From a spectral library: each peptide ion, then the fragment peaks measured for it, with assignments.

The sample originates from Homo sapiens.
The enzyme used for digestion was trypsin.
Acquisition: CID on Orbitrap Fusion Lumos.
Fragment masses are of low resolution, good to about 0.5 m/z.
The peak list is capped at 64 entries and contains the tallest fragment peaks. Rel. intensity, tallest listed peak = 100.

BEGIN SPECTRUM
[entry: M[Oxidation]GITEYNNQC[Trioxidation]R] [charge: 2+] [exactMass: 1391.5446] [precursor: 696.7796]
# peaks
[205.13 4] b2
[254.11 6]
[290.22 9] a3
[300.17 3] b3-H2O
[318.16 46] b3
[319.13 6]
[326.13 12] y2
[401.19 13] b4-H2O
[417.19 2]
[419.20 16] b4
[436.19 5] y3-H2O
[437.15 8] y3-NH3
[454.14 4] y3
[484.31 5]
[502.28 3]
[512.17 7]
[520.27 6] a5
[530.24 27] b5-H2O
[531.27 5] b5-H2O isotope
[548.31 59] b5
[549.28 10] b5 isotope
[551.19 5] y4-NH3
[568.23 27] y4
[569.17 6] y4 isotope
[629.29 5]
[647.32 5]
[648.28 4]
[665.27 13] y5-NH3
[666.30 4] y5-NH3 isotope
[675.24 4]
[678.37 3]
[679.21 6]
[679.97 7]
[682.25 60] y5
[683.27 17] y5 isotope
[684.23 3]
[687.67 4]
[688.28 6]
[711.34 29] b6
[712.33 8] b6 isotope
[807.36 4] b7-H2O
[808.37 5] b7-NH3
[825.42 19] b7
[826.39 4] b7 isotope
[828.36 19] y6-NH3
[829.31 7] y6-NH3 isotope
[845.33 100] y6
[846.39 31] y6 isotope
[922.39 3] b8-NH3
[939.39 10] b8
[940.37 4] b8 isotope
[956.39 10] y7-H2O
[957.35 8]
[974.45 20] y7
[975.48 7] y7 isotope
[1050.46 4] b9-NH3
[1057.49 4] y8-H2O
[1058.46 14] y8-NH3
[1059.52 5] y8-NH3 isotope
[1067.53 12] b9
[1068.47 4] b9 isotope
[1075.47 51] y8
[1076.45 23] y8 isotope
[1218.52 3] b10
END SPECTRUM
Confidence: 90%

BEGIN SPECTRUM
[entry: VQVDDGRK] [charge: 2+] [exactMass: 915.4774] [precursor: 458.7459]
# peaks
[147.05 2] y1
[152.06 4]
[175.24 2]
[194.08 5]
[199.29 2]
[201.09 2]
[211.08 22] b2-NH3
[215.07 2]
[221.06 6]
[228.16 64] b2
[229.03 9]
[232.12 4]
[242.13 4]
[246.12 7]
[249.22 2]
[285.27 2]
[289.10 2]
[295.09 3]
[327.24 12] b3
[342.13 2]
[343.15 2]
[347.17 3]
[352.03 5]
[355.05 2]
[360.27 22] y3
[361.33 4] y3 isotope
[369.11 16]
[382.77 2]
[391.20 2]
[394.91 2]
[396.14 3]
[397.02 5]
[400.97 5]
[401.98 2]
[405.10 2]
[409.43 4]
[410.86 2]
[413.02 2]
[414.17 2]
[415.04 3]
[422.09 3]
[423.09 3]
[425.29 2] b4-NH3
[431.10 2]
[439.00 4]
[440.19 16]
[441.04 32]
[442.11 13]
[443.07 5]
[449.48 2]
[475.31 18] y4
[476.31 5] y4 isotope
[557.27 6] b5
[561.26 5]
[572.27 5] y5-H2O
[573.27 3]
[590.40 36] y5
[591.34 7] y5 isotope
[650.34 2]
[671.42 8] y6-H2O
[689.42 100] y6
[690.40 27] y6 isotope
[770.43 2] b7
[788.29 5]
END SPECTRUM
Confidence: 99%

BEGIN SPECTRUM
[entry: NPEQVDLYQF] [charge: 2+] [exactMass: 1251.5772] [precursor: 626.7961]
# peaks
[212.03 5] b2
[276.08 12] y2-H2O
[292.19 20]
[294.15 9] y2
[294.89 7]
[307.22 5]
[328.18 6]
[329.08 6]
[336.01 9]
[341.10 6] b3
[352.13 9]
[355.02 5]
[369.12 5]
[382.90 5]
[393.88 5]
[397.53 9]
[399.07 10]
[400.09 13]
[415.16 8]
[416.19 15]
[418.11 5]
[440.30 6] y3-NH3
[441.15 8] a4
[446.08 6]
[457.26 12] y3
[460.69 6]
[469.26 8] b4
[480.44 17]
[481.27 6]
[514.02 7]
[520.00 6]
[529.17 8]
[536.08 6]
[537.85 6]
[546.21 6]
[551.31 5] b5-NH3
[555.27 5]
[564.14 12]
[566.29 11]
[567.18 6]
[568.26 29] b5
[569.22 7] b5 isotope
[570.25 5]
[580.08 10]
[581.13 20]
[582.11 20]
[583.17 12]
[590.14 6]
[591.19 19]
[592.32 6]
[606.10 11]
[607.11 35]
[608.23 80]
[609.22 100]
[610.15 20]
[683.29 7] b6
[685.38 8] y5
[780.66 6]
[796.32 51] b7
[797.32 13] b7 isotope
[959.58 19] b8
[960.57 10] b8 isotope
[1087.49 17] b9
[1088.58 17]
END SPECTRUM
Confidence: 99%

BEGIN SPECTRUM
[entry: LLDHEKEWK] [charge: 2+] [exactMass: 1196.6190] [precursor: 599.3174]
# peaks
[199.17 20] a2
[227.12 8] b2
[288.26 12]
[298.19 17]
[315.09 9]
[316.18 9]
[333.20 88] y2
[334.17 13]
[342.08 12]
[363.13 13]
[381.16 9]
[429.04 11] y6++
[444.16 10]
[451.25 9]
[462.27 10] y3
[477.40 36] y7-H2O++
[479.36 8] b4
[486.26 12] y7++
[494.25 18]
[495.25 11]
[506.03 24]
[535.07 7]
[543.15 7]
[550.87 10]
[554.16 10]
[555.11 15]
[563.38 18]
[566.84 8]
[570.28 7]
[572.32 7] y4-H2O
[577.73 8]
[579.23 9]
[580.10 7]
[581.22 54]
[582.16 29]
[589.26 6]
[590.30 100]
[591.39 20]
[608.35 15] b5
[701.36 7] y5-H2O
[702.40 7] y5-NH3
[703.42 39]
[704.51 17]
[719.42 15] y5
[720.38 14]
[736.45 17] b6
[778.88 6]
[810.36 6]
[816.55 35]
[817.49 14]
[847.48 79] b7-H2O
[848.41 32] b7-H2O isotope
[856.45 24] y6
[857.47 12] y6 isotope
[865.49 49] b7
[866.49 14] b7 isotope
[953.47 11] y7-H2O
[971.50 28] y7
[972.45 17] y7 isotope
[1033.61 8] b8-H2O
[1051.58 42] b8
[1052.50 13] b8 isotope
[1069.58 9]
[1070.60 7]
END SPECTRUM
Confidence: 99%

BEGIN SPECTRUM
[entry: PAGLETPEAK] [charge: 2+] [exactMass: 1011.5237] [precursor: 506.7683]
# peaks
[169.13 23] b2
[178.14 2]
[200.18 4] y2-H2O
[201.19 3]
[218.19 32] y2
[219.16 3]
[226.14 29] b3
[227.18 4]
[236.12 2]
[281.11 2]
[282.07 3]
[283.09 7]
[284.07 4]
[311.21 31] a4
[312.25 4]
[339.24 19] b4
[340.24 3]
[383.29 3]
[401.18 2]
[402.06 4]
[418.07 4]
[422.23 4]
[426.30 2] y4-H2O
[440.25 3] a5
[444.29 24] y4
[445.36 5] y4 isotope
[450.17 3] b5-H2O
[463.18 3]
[468.23 20] b5
[469.25 5] b5 isotope
[471.29 2]
[488.20 6]
[489.12 15]
[490.09 10]
[491.05 9]
[497.56 11]
[498.33 6]
[527.29 3] y5-H2O
[545.32 35] y5
[546.34 7] y5 isotope
[551.30 9] b6-H2O
[552.43 3] b6-H2O isotope
[569.30 9] b6
[570.29 2] b6 isotope
[656.36 10] y6-H2O
[657.36 2]
[674.36 62] y6
[675.38 18] y6 isotope
[777.45 10] b8-H2O
[778.46 4] b8-H2O isotope
[787.43 10] y7
[788.39 4] y7 isotope
[795.41 30] b8
[796.41 11] b8 isotope
[826.43 3] y8-H2O
[844.49 100] y8
[845.49 44] y8 isotope
[848.42 2] b9-H2O
[866.49 6] b9
[867.39 3] b9 isotope
[915.48 30] y9
[916.52 16] y9 isotope
[925.50 5]
[926.54 2]
END SPECTRUM
Confidence: 99%